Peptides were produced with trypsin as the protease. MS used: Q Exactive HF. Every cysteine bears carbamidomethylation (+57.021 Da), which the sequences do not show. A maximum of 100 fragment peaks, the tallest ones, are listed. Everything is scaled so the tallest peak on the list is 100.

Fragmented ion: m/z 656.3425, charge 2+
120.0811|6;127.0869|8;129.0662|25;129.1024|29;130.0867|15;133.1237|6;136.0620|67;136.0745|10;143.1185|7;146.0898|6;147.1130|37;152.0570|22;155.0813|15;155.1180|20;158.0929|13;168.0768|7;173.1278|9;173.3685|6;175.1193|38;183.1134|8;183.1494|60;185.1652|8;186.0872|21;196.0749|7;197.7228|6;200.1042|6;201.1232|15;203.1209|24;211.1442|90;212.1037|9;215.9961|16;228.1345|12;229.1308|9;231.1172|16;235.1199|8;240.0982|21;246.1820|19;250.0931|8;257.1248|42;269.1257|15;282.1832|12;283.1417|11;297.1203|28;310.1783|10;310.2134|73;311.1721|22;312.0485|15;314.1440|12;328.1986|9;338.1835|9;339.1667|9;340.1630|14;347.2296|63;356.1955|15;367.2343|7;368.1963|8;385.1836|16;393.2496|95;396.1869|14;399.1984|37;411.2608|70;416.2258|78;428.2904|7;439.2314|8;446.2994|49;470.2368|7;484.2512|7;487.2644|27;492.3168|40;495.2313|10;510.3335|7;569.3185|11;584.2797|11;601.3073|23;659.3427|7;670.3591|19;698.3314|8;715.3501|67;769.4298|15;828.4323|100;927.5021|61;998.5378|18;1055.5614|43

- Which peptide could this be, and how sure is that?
  GAQGAVINNAPGSR, 99%

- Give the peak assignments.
  828.43 y8 | 416.23 y4 | 715.35 y7 | 927.50 y9 | 1055.56 y11 | 257.12 b3 | 175.12 y1 | 399.20 y4-NH3 | 297.12 b4-NH3 | 487.26 y5 | 129.07 b2 | 601.31 y6 | 240.10 b3-NH3 | 998.54 y10 | 385.18 b5 | 356.20 QGAV internal | 340.16 NAPG internal | 158.09 y1-NH3 | 228.13 GAV internal | 314.14 b4 | 584.28 y6-NH3 | 283.14 NAP internal | 229.13 a3 | 470.24 y5-NH3 | 484.25 b6

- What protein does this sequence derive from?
  Fimbrial usher protein (PMI0534, B4EV66, Proteus mirabilis), residues 686 to 699.